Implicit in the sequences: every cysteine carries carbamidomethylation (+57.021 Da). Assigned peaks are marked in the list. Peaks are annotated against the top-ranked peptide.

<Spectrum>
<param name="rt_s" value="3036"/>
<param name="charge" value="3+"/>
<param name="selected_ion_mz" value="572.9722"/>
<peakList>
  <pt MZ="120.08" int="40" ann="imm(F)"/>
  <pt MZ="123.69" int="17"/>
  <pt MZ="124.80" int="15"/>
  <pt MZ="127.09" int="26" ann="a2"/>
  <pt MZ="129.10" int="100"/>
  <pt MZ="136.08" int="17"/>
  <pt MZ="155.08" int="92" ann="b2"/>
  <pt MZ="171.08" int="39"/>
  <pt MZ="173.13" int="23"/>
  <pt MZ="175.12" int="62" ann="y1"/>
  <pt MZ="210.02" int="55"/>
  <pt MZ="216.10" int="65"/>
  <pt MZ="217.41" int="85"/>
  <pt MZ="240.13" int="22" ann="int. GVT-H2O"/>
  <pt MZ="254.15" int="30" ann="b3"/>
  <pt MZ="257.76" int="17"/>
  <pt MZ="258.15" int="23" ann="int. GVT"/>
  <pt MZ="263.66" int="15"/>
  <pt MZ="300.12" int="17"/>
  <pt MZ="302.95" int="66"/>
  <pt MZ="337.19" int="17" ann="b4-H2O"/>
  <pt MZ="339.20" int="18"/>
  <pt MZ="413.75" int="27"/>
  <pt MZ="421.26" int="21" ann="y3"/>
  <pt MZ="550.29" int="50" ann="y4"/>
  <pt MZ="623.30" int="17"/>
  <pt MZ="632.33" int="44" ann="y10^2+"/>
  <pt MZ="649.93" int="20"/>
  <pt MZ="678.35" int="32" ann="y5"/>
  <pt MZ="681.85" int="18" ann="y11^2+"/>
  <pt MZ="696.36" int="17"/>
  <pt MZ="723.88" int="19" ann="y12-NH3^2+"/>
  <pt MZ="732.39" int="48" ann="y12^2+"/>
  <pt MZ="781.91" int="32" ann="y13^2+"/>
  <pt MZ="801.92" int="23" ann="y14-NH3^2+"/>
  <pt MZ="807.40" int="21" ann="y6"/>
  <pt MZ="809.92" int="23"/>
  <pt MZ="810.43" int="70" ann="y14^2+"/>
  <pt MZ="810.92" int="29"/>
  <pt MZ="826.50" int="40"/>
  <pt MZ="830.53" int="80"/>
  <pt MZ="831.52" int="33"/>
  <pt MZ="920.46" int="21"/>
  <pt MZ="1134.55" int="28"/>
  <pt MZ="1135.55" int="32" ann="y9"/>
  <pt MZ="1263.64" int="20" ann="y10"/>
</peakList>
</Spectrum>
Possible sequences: {"PGVTVKDVNQ(deam)QEFVR": 0.75, "PGVTVKDVNQQ(deam)EFVR": 0.05}
Taxon: Homo sapiens | Measured neutral mass: 1715.895 Da

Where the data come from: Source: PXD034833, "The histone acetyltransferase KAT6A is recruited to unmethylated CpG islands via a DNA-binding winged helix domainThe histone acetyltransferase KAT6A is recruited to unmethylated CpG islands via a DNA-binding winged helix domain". The sample analysed here came from Homo sapiens. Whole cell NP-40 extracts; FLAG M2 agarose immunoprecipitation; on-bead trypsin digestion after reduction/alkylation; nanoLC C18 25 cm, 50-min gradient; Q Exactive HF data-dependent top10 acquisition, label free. The sample: strain: HEK293; material: cells; extract: FLAG immunoprecipitation. Enzyme used for proteolysis: trypsin. Precursors were fragmented using HCD; instrument: Q Exactive HF.